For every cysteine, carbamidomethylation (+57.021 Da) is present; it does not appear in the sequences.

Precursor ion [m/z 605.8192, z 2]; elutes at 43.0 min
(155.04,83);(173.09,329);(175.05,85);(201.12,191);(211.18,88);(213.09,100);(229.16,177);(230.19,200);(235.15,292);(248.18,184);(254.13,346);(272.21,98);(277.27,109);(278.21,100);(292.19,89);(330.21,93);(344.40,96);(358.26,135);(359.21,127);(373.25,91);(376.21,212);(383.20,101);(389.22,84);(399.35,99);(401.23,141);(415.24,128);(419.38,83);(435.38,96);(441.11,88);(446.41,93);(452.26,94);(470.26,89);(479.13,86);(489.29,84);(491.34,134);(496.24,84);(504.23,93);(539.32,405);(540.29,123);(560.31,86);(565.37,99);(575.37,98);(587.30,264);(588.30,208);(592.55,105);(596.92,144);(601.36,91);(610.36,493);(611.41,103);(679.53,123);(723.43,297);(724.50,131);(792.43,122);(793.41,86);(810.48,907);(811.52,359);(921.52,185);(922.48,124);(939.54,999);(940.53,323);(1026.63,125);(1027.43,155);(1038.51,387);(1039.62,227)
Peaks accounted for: [(248.18, "y2 +TK"), (376.21, "y3 +Q"), (539.32, "y4 +Y"), (610.36, "y5 +A"), (723.43, "y6 +L"), (810.48, "y7 +S"), (939.54, "y8 +E"), (1038.51, "y9 +V"), (173.09, "b2 +AT"), (272.21, "b3 +V"), (401.23, "b4 +E"), (601.36, "b6 +SL"), (230.19, "y2-18"), (358.26, "y3-18"), (792.43, "y7-18"), (921.52, "y8-18"), (155.04, "b2-18"), (254.13, "b3-18"), (383.20, "b4-18"), (373.25, "a4"), (470.26, "b5-18 or y8^2"), (596.92, "parent-18^2"), (540.29, "y4 iso1"), (611.41, "y5 iso1"), (724.50, "y6 iso1"), (811.52, "y7 iso1"), (940.53, "y8 iso1"), (1039.62, "y9 iso1")]
Call: ATVESLAYQTK
Est. probability: 99%
Modified residues: none | Error: -0.2 ppm | Stretches of unproven order: A1-T2, T10-K11

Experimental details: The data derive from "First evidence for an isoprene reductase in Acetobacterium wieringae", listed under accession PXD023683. Recorded for this sample: organism: enrichment culture (Acetobacterium wieringae and Comamonas sp.); material: cells; medium: H2/bicarbonate minimal medium; treatment: isoprene; time: 10 days. Digestion of the proteins employed trypsin. The mass spectrometer used was Orbitrap Fusion Lumos, with HCD as the fragmentation method. Fragments were measured at unit resolution, so match them within 0.5 m/z.